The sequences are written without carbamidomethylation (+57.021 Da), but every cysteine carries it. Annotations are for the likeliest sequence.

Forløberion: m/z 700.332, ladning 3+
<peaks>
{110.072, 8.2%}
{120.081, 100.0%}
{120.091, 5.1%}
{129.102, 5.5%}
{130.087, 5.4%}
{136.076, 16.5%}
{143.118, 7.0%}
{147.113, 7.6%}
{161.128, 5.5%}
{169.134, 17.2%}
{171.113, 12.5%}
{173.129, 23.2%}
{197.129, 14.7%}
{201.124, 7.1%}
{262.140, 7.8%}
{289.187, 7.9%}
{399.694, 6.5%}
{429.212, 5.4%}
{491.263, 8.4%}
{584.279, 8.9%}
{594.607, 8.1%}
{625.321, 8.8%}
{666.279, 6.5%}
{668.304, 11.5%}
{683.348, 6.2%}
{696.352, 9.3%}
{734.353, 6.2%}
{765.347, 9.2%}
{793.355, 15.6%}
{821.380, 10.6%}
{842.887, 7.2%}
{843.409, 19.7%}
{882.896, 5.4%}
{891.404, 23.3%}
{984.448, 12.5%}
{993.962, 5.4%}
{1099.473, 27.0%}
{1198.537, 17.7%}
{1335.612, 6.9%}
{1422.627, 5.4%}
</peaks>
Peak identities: no ion series assigned
Sequence: unidentified
Observed mass: 2097.974 Da

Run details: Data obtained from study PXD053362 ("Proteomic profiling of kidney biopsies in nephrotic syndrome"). Sample species: Homo sapiens. The proteins underwent trypsin digestion. For these measurements the instrument was Orbitrap Exploris 480 and fragmentation was done by HCD.